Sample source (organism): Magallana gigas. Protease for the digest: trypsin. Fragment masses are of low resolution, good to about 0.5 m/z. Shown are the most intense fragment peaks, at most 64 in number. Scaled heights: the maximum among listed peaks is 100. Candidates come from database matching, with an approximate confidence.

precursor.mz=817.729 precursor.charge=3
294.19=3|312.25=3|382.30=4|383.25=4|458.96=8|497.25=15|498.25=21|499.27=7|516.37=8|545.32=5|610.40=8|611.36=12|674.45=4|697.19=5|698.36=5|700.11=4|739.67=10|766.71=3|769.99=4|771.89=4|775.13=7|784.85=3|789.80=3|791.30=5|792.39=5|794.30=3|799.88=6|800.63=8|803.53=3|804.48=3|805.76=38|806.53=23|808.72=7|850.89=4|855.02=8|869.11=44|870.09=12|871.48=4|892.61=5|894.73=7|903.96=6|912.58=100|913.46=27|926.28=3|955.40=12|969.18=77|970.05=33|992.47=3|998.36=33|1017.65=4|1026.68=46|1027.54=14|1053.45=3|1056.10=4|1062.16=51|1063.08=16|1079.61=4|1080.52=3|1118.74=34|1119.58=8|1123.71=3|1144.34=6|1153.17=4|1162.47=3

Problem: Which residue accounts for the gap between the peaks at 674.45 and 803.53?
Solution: Taking the difference yields 129.08, in agreement with glutamate (E), residue mass 129.04.

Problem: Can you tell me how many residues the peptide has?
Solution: Its length is 22 residues.

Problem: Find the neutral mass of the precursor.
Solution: 2450.165 Da, from (m/z − 1.00728) × 3.

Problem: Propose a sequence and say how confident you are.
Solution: QSIADLSSTATTEDDLEEIREK
Match confidence: confident

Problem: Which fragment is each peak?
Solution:
312.25 b3-NH3+
382.30 b4-H2O+
497.25 b5-H2O+
498.25 b5-NH3+
499.27 b5-NH3+ iso1
516.37 y8++
545.32 y4+
610.40 b6-H2O+
611.36 b6-NH3+
674.45 y5+
739.67 y12++
803.53 y6+
869.11 y15++
912.58 y16++
969.18 y17++
1026.68 y18++
1062.16 y19++
1118.74 y20++

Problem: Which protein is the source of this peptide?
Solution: von Willebrand factor A domain-containing protein 7 (A0A8W8N557), residues 126 to 147; the same sequence is also encoded elsewhere (other genes: 1).

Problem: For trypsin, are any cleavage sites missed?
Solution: Yes, 1; the enzyme did not cut after R20.

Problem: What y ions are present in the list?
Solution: y4, y5, y6, y8, y12, y15, y16, y17, y18, y19 and y20.